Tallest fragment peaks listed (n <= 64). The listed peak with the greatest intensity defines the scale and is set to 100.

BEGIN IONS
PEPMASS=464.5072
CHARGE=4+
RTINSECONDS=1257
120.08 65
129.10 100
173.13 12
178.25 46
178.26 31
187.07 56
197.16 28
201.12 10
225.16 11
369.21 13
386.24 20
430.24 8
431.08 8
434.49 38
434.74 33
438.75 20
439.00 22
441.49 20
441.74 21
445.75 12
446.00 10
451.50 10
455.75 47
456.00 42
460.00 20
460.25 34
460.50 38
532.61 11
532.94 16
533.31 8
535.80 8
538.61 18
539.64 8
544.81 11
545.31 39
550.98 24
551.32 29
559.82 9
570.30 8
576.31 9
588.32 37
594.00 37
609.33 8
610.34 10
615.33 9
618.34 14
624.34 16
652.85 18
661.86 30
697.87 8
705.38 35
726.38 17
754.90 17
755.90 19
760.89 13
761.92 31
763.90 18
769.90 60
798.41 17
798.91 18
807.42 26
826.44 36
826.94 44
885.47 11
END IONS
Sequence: KLSGFSFKKNKKEAGEG
How sure: 0.99
Mods: none
Theoretical neutral mass: 1853.9999 Da
Explained intensity: 38%
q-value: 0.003
Source protein: Myristoylated alanine-rich C-kinase substrate (MARCKS, P29966)
Residues: 165-181
Organism: Homo sapiens
Neutral mass: 1854.000 Da
Order not shown by the fragments: K8-G15
Peak assignments: 120.08 immonium F | 187.07 y2-H2O | 225.16 b2-NH3 | 369.21 b4-NH3 | 386.24 b4 | 460.00 precursor-H2O^4+ | 460.25 precursor-NH3^4+ | 460.50 precursor-NH3^4+ M+1 | 533.31 b5 | 535.80 y10-H2O^2+ | 538.61 y15^3+ | 544.81 y10^2+ | 550.98 b15^3+ | 551.32 b15^3+ M+1 | 576.31 y16^3+ | 594.00 b16^3+ | 609.33 y11-H2O^2+ | 618.34 y11^2+ | 652.85 y12-H2O^2+ | 661.86 y12^2+ | 726.38 y13-H2O^2+ | 754.90 y14-H2O^2+ | 763.90 y14^2+ | 798.41 y15-H2O^2+ | 798.91 y15-H2O^2+ M+1 | 807.42 y15^2+

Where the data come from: The sample was sourced from Homo sapiens. Recorded for this sample: material: brain tumor tissue; clinical group: medulloblastoma; extract: HLA class II immunoprecipitation (Tü39 and L243). Was there a digestion step? No, the peptides were measured without protease treatment. Spectra were recorded on Orbitrap Fusion Lumos using HCD fragmentation.